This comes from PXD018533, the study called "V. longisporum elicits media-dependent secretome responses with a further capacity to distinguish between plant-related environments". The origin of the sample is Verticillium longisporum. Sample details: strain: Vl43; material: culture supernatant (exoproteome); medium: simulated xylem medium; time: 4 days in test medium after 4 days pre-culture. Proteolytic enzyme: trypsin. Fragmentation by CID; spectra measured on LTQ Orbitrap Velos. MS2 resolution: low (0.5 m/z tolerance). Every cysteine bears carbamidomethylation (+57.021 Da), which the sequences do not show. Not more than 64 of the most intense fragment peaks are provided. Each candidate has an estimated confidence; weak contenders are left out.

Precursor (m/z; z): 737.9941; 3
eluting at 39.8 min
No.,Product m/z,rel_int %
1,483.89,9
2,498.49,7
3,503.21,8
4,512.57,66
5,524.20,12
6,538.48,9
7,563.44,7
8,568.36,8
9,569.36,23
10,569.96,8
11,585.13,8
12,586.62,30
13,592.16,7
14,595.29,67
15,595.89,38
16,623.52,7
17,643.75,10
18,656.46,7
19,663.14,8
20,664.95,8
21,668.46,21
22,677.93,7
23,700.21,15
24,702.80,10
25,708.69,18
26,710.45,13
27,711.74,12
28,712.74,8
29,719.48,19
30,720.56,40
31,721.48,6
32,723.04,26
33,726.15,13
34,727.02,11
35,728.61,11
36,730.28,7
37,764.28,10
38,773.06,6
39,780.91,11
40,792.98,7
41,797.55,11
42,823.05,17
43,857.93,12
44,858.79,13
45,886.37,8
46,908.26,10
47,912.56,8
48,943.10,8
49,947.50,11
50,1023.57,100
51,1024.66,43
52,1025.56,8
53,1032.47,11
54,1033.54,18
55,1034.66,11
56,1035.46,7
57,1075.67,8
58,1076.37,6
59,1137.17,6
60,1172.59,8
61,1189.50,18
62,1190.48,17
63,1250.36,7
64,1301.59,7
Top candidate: ADIHMPSCYNPEEGLTSYK (99%)
Mods: only the fixed ones
Chemical formula: C95H142N24O33S2
Monoisotopic mass: 2210.9613 Da
Order taken from the database: A1-M5, P6-C8, G14-L15, T16-Y18
Peak identities: y4 (498.49) | y9 2+ (512.57) | b9 2+ (538.48) | b5 (568.36) | y10 2+ (569.36) | b10 2+ (595.29) | b11 2+ (643.75) | y6 (668.46) | b12 2+ or y18-H2O 3+ (708.69) | b13 2+ (773.06) | y7 (797.55) | y14 2+ (823.05) | b15 2+ (857.93) | b8 (912.56) | b17-H2O 2+ (943.10) | y9 (1023.57) | y9 iso1 (1024.66) | b18 2+ (1033.54) | b9 (1075.67) | b10 (1189.50)